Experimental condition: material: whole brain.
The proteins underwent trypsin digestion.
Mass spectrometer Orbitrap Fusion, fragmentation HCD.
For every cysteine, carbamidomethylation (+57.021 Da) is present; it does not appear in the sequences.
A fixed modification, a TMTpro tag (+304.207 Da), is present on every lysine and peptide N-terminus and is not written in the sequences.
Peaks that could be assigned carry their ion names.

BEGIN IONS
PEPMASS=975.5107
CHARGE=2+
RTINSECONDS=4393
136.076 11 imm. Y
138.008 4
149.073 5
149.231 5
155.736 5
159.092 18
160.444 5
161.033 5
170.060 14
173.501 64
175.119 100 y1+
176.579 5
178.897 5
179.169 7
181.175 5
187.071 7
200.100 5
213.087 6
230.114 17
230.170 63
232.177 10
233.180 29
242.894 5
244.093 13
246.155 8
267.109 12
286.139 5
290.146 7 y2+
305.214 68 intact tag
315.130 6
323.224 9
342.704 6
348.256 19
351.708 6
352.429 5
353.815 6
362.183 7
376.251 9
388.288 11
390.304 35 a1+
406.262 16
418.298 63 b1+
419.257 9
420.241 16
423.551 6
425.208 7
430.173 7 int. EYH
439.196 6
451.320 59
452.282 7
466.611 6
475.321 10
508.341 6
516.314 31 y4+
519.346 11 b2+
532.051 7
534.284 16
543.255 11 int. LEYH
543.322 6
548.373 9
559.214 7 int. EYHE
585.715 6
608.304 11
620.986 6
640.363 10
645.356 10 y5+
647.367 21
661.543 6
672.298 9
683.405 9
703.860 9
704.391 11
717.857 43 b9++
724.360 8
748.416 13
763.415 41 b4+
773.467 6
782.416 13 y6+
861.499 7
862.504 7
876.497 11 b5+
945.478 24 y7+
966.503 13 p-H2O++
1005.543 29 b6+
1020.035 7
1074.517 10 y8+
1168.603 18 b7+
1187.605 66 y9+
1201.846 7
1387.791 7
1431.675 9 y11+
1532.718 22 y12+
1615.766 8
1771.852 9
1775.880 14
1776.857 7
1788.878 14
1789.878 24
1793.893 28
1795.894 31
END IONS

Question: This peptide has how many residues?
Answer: Its length is 13 residues.

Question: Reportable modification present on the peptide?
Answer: No reportable modification.

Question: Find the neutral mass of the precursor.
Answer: From (m/z − 1.00728) × 2 we get 1949.007 Da.

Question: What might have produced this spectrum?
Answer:
* LTEDLEYHELLDR (0.99)

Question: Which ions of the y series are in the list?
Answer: y1, y2, y4, y5, y6, y7, y8, y9, y11 and y12.